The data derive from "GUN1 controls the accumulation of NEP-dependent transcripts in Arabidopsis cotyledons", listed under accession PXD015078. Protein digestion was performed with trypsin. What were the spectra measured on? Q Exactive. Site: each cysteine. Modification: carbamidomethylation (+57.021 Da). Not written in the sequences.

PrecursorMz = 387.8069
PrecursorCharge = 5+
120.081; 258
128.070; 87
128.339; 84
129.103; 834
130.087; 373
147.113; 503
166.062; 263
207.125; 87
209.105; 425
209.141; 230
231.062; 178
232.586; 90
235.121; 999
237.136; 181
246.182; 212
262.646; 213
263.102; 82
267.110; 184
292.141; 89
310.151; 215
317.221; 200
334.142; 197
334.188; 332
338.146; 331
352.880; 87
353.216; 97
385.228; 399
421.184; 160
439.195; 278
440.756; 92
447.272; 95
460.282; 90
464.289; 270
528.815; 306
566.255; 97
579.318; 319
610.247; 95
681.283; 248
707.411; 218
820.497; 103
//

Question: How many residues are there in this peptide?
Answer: Length: 17 residues.

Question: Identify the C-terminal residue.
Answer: Lysine, written K.

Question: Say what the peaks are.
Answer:
147.113 → y(1) +K
246.182 → y(2) +V
317.221 → y(3) +A
464.289 → y(4) +F
579.318 → y(5) +D
707.411 → y(6) +K
820.497 → y(7) +I
460.282 → y(8) 2+ +V
528.815 → y(9) 2+ +H
352.880 → y(9) 3+
385.228 → y(10) 3+ +P
310.151 → b(3) +TAH
439.195 → b(4) +E
129.103 → y(1)-H2O
130.087 → y(1)-NH3
292.141 → b(3)-H2O
421.184 → b(4)-H2O
207.125 → int PH-CO
209.105 → int AH
209.141 → int HV-CO
231.062 → int DD
235.121 → int PH
237.136 → int HV
263.102 → int DF
267.110 → int HE
334.142 → int DFA
334.188 → int PHV
338.146 → int AHE
447.272 → int PHVI
120.081 → immonium F
353.216 → y(9) 3+ isotope

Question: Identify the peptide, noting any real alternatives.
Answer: {"TAHEIDDPHVIKDFAVK": "almost certain"}

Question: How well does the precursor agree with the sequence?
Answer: The calculated m/z is 387.8052, so the error is +4.3 ppm.

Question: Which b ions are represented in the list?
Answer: b3 and b4.